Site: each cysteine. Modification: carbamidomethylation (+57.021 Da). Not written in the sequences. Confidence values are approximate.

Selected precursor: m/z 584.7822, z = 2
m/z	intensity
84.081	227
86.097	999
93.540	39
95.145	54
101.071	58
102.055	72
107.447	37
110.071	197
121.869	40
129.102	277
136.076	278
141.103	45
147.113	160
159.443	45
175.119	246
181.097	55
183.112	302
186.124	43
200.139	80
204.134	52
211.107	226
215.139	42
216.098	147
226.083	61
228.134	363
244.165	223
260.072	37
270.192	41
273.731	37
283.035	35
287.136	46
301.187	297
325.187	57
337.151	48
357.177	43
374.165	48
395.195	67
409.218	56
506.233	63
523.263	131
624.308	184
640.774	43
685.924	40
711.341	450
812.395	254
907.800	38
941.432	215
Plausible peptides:
#1 LNETSTNAYR [near certain]
Formula: C48H77N15O19 | Calculated monoisotopic mass: 1167.5520 Da | Precursor error: -1.9 ppm | Bond coverage: 7 of 9 | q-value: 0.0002 | Taxon: Saccharomyces cerevisiae | Specificity: one end was not made by the enzyme | Order not fixed by the main ion series: L1-N2, A8-Y9
Annotated peaks: 175.119 y1 | 409.218 y3 | 523.263 y4 | 624.308 y5 | 711.341 y6 | 812.395 y7 | 941.432 y8 | 228.134 b2 | 357.177 b3 | 506.233 y4-NH3 | 211.107 b2-NH3 | 200.139 a2 | 216.098 int(TN) | 287.136 int(TNA) | 374.165 int(STNA) | 86.097 Imm-L/I | 102.055 Imm-E | 136.076 Imm-Y

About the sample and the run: The material is from Saccharomyces cerevisiae. Enzyme: trypsin. Acquisition instrument: Q Exactive HF.